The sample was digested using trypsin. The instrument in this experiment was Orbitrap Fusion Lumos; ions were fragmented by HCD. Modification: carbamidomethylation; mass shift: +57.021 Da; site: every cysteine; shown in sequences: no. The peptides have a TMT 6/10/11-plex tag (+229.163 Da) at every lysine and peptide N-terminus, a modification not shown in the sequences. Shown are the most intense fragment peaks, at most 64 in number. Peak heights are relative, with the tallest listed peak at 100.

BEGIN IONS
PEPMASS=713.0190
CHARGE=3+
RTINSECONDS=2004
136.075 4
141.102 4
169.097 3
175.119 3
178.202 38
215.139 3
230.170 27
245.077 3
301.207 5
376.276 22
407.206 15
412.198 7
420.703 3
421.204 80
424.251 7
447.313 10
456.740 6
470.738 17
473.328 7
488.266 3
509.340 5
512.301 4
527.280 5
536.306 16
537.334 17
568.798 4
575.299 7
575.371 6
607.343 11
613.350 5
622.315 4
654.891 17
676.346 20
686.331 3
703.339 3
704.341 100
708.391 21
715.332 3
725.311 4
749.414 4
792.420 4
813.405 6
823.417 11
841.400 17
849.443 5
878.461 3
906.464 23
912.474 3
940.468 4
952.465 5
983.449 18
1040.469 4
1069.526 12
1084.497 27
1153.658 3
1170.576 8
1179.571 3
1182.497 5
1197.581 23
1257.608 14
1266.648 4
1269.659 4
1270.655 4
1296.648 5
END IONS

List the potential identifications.
GSGGSEHVLTCDTACK
Confidence: 99%

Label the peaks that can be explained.
y1 (376.28), y2 (536.31), y3 (607.34), y4 (708.39), y5 (823.42), y6 (983.45), y7 (1084.50), y8 (1197.58), y9 (1296.65), b4 (488.27), b5 (575.30), b6 (704.34), b7 (841.40), b7^2+ (421.20), b8 (940.47), b8^2+ (470.74), b9^2+ (527.28), b12^2+ (715.33), y8-18 (1179.57), b6-18 (686.33), b7-18^2+ (412.20), b10-18^2+ (568.80), a6 (676.35), a7 (813.41), a8 (912.47), int(LT) (215.14), cleaved tag (230.17)

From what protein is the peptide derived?
Transmembrane protein 214 (Tmem214, Q8BM55), residues 454 to 469.

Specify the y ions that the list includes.
y1, y2, y3, y4, y5, y6, y7, y8 and y9.